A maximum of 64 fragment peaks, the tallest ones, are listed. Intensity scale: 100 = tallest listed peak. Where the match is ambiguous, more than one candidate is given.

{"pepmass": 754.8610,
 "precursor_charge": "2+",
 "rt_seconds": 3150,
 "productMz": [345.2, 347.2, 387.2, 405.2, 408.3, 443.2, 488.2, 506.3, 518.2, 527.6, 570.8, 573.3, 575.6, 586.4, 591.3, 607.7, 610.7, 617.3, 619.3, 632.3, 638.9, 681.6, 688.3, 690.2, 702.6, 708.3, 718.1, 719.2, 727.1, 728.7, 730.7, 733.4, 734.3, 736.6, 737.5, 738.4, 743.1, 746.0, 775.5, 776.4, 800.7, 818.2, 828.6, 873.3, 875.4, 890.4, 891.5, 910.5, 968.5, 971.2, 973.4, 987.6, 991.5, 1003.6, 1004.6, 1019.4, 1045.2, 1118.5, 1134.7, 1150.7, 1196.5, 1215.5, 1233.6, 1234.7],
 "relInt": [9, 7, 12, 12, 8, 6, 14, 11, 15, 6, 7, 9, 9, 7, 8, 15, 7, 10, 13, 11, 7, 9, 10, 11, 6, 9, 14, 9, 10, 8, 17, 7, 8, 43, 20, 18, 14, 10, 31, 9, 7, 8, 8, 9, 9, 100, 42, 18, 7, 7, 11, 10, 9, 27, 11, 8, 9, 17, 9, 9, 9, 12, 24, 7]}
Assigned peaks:
488.2  b5-H2O
506.3  b5
518.2  y4
591.3  a6
617.3  y5
619.3  b6
681.6  y13^2+
734.3  b7
746.0  prec-H2O^2+
775.5  y7
776.4  y7 13C
890.4  y8
891.5  y8 13C
973.4  b10-H2O
991.5  b10
1003.6  y9
1004.6  y9 13C
1118.5  y10
1215.5  y11-H2O
1233.6  y11
1234.7  y11 13C
Peptide call: FGADDIDGTVVEE[Methyl]K
Chance of being right: 40%
Alternatives: FGADDIDGTVVE[Methyl]EK (confidence 40%)
Same sequence; the site is what is uncertain.

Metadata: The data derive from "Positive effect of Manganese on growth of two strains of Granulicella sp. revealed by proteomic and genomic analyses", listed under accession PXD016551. This one is from Granulicella sp. Experimental condition: strain: WH15; genome: CP042596; material: cells (cytosolic protein extract); time: day 4 of growth; medium: PSYL5 medium. The protease here was trypsin. Recorded with CID fragmentation (instrument: LTQ Orbitrap Velos). Fragments were measured at unit resolution, so match them within 0.5 m/z.